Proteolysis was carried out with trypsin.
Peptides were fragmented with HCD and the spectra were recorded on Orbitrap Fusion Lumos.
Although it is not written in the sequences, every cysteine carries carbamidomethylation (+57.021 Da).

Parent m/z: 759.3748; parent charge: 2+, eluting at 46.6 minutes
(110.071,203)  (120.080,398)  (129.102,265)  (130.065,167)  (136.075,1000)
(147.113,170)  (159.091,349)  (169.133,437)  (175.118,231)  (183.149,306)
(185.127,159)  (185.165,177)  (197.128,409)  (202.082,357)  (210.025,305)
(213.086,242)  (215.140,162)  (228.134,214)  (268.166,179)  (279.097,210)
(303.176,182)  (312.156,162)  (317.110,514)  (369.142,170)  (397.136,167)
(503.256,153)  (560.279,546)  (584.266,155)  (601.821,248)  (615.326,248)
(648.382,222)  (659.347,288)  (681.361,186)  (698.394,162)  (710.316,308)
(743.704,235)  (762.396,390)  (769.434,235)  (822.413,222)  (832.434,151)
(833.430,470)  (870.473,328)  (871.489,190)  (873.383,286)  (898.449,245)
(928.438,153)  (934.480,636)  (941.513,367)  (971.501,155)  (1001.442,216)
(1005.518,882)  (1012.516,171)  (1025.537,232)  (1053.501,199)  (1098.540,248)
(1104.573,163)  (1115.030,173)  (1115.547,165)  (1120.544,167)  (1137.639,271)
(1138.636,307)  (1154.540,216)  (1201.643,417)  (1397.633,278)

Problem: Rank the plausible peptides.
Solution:
1) SNDPVATAFAEM[Oxidation]LK[Label:13C(6)15N(2)] | very strong

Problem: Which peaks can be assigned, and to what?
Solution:
- 120.08: imm F
- 202.08: b2
- 268.17: internal PVA
- 312.16: internal DPV
- 317.11: b3
- 397.14: b4-NH3
- 503.26: y9++
- 584.27: b6
- 615.33: y5
- 698.39: y6-CH4SO
- 762.40: y6
- 769.43: y7-CH4SO
- 833.43: y7
- 934.48: y8
- 941.51: y9-CH4SO
- 1005.52: y9
- 1104.57: y10
- 1137.64: y11-CH4SO
- 1138.64: y11-CH4SO 13C
- 1201.64: y11